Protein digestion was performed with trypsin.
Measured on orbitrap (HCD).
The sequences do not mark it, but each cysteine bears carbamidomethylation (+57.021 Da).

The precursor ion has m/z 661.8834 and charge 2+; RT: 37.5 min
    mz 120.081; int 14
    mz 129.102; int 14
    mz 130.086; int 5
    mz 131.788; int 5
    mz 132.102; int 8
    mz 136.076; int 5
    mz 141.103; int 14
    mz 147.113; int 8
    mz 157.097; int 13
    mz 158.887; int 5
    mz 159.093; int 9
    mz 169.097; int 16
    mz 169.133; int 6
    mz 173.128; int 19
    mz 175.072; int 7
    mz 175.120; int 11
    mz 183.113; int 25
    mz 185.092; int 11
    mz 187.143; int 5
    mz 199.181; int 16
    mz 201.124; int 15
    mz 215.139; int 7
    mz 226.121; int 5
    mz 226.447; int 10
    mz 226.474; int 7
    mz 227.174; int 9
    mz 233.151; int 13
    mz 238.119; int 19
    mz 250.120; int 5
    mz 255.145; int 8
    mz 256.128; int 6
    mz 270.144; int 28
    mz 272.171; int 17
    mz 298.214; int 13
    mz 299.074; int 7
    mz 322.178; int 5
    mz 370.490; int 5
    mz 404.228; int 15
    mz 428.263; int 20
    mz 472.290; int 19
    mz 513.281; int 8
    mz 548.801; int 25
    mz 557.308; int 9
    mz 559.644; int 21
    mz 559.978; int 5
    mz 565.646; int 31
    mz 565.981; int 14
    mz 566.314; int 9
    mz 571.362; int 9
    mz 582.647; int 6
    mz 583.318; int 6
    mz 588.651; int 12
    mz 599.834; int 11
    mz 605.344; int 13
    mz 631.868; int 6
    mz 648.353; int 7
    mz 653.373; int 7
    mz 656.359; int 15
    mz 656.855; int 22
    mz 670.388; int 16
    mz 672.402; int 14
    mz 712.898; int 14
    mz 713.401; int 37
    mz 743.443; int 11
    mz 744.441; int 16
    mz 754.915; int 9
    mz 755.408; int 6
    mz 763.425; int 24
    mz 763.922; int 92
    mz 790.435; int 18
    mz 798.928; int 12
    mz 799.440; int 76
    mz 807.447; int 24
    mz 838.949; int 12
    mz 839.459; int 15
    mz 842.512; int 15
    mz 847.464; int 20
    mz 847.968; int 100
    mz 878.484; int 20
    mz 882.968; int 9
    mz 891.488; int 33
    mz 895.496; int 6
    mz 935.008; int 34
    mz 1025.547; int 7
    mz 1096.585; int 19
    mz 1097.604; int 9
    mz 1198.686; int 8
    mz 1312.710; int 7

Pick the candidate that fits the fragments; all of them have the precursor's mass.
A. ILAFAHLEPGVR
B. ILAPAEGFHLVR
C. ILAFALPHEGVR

Answer: A (ILAFAHLEPGVR).

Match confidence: confident, 99%
Labelled peaks:
120.081  imm F
175.120  y1
199.181  a2
227.174  b2
298.214  b3
404.228  y7++
428.263  y4
513.281  y9++
548.801  y10++
557.308  y5
605.344  y11++
653.373  b6
670.388  y6
790.435  y7-NH3
807.447  y7
878.484  y8
895.496  b8
1025.547  y9
1096.585  y10